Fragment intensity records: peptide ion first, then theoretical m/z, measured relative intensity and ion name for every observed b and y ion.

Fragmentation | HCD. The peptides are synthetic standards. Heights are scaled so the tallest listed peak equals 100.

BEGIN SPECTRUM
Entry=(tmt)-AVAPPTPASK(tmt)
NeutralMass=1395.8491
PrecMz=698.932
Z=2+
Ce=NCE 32
# mass;rel. int. (%);annotation
301.207;21;b1
376.276;8;y1
400.276;44;b2
463.308;6;y2
463.779;46;y7(2+)
471.313;100;b3
499.298;2;y8(2+)
568.366;6;b4
631.398;25;y4
732.445;3;y5
766.466;7;b6
829.498;16;y6
926.551;81;y7
934.556;2;b8
997.588;20;y8
1096.656;5;y9
END SPECTRUM

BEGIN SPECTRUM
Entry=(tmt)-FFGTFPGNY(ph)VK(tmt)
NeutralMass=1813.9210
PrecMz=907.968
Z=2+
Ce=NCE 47
# mass;rel. int. (%);annotation
376.276;63;y1
377.239;100;b1
475.344;21;y2
524.307;34;b2
581.328;48;b3
682.376;35;b4
718.374;4;y3
829.445;8;b5
832.417;2;y4
889.438;4;y5
983.519;2;b7
986.491;6;y6
1097.562;3;b8
END SPECTRUM

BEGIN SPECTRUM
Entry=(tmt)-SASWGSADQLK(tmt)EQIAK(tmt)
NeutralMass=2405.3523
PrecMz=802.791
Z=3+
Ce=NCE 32
# mass;rel. int. (%);annotation
317.202;25;b1
376.276;50;y1
388.239;17;b2
447.313;33;y2
475.271;25;b3
560.397;17;y3
587.882;25;y6(2+)
644.424;8;y7(2+)
661.351;17;b4
688.456;25;y4
708.453;100;y8(2+)
718.372;8;b5
765.966;8;y9(2+)
795.438;33;b11(2+)
805.404;8;b6
817.498;33;y5
845.001;8;y11(2+)
859.959;33;b12(2+)
873.512;42;y12(2+)
876.441;8;b7
923.989;33;b13(2+)
966.551;25;y13(2+)
980.531;25;b14(2+)
991.468;58;b8
1010.067;25;y14(2+)
1016.049;25;b15(2+)
1045.586;17;y15(2+)
1119.527;8;b9
1232.611;8;b10
END SPECTRUM

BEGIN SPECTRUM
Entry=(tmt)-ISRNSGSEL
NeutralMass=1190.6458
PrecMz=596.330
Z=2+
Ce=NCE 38
# mass;rel. int. (%);annotation
132.102;17;y1
261.145;5;y2
343.254;22;b1
348.177;2;y3
350.719;19;b4(2+)
394.235;11;b5(2+)
422.746;9;b6(2+)
430.286;7;b2
466.262;19;b7(2+)
530.783;100;b8(2+)
586.387;4;b3
606.273;2;y6
762.374;2;y7
787.462;1;b5
844.484;2;b6
849.406;19;y8
931.516;3;b7
1060.558;3;b8
END SPECTRUM

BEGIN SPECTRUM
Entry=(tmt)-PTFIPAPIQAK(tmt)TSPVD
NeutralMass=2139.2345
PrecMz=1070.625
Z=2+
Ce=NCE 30
# mass;rel. int. (%);annotation
330.166;2;y3
428.271;9;b2
575.339;53;b3
642.872;1;y10(2+)
688.423;100;b4
726.917;3;y12(2+)
783.459;2;y13(2+)
785.476;2;b5
812.005;16;b11(2+)
856.513;14;b6
862.529;19;b12(2+)
875.504;5;y6
906.045;33;b13(2+)
946.541;6;y7
1004.106;20;b15(2+)
1066.650;2;b8
1074.599;5;y8
1194.708;3;b9
1265.745;2;b10
1284.736;13;y10
1355.773;3;y11
1452.826;59;y12
1565.910;4;y13
END SPECTRUM